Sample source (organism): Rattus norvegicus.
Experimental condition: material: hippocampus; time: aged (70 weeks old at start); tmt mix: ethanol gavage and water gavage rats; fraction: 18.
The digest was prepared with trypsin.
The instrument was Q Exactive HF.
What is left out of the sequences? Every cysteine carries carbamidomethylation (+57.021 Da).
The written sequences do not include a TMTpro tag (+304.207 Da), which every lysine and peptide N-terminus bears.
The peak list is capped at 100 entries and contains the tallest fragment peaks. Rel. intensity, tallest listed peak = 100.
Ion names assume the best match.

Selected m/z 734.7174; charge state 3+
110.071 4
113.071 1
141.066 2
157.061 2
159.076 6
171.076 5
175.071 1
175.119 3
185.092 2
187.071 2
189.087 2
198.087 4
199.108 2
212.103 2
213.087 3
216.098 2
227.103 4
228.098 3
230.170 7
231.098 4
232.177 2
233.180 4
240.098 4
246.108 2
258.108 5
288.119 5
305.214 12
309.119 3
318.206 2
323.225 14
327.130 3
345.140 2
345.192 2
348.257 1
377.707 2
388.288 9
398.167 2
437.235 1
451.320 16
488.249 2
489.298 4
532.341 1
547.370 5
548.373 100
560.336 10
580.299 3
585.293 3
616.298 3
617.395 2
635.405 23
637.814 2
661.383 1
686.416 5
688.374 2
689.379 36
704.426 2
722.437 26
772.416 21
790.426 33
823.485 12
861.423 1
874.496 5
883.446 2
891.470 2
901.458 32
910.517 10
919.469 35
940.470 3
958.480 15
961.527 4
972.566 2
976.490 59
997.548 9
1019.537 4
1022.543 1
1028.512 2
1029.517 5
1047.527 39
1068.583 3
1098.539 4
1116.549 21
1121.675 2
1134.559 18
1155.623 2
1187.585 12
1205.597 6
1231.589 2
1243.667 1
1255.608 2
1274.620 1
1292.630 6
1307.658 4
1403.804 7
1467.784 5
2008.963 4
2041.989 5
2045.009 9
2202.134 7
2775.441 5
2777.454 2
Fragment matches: 548.373: y2, 976.490: b7, 1047.527: b8, 689.379: b4, 919.469: b6, 790.426: b5, 901.458: b6-18, 722.437: y4, 635.405: y3, 1116.549: b9-18, 772.416: b5-18, 1134.559: b9, 451.320: y1, 958.480: b7-18, 1187.585: b10-18, 823.485: y5, 305.214: whole tag, 560.336: b3, 910.517: y6, 997.548: y7, 2202.134: precursor, 1292.630: b11, 1205.597: b10, 159.076: internal-SA, 1029.517: b8-18, 171.076: internal-ST-18, 258.108: internal-EGA, 288.119: internal-SAE, 489.298: b2, 198.087: internal-GAS-18, 240.098: internal-EGA-18, 231.098: internal-ET, 1019.537: a8, 213.087: internal-ET-18, 1068.583: y8, 228.098: internal-SAS-18, 141.066: internal-SA-18, 246.108: internal-SAS, 157.061: internal-SS-18, 617.395: y3-18, 189.087: internal-ST, 891.470: a6, 187.071: internal-EG, 704.426: y4-18, 318.206: y3^2, 345.140: internal-EGAS, 216.098: internal-GAS, 185.092: internal-SP, 1155.623: y9, 1274.620: b11-18, 661.383: a4, 532.341: a3, 175.071: internal-SS
Putative peptide: PSAETEGASASSTSSPK, 0.98
Modified residues: only the fixed ones
Chemical formula: C79[13C]14H154N20[15N]4O36
Monoisotopic mass: 2201.1309 Da
Backbone bonds with an ion: 15 of 16
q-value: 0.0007
From protein: Myristoylated alanine-rich C-kinase substrate (Marcks, P30009)
Position in protein: 114-130
Protein's organism: Rattus norvegicus
Order taken from the database: P1-S2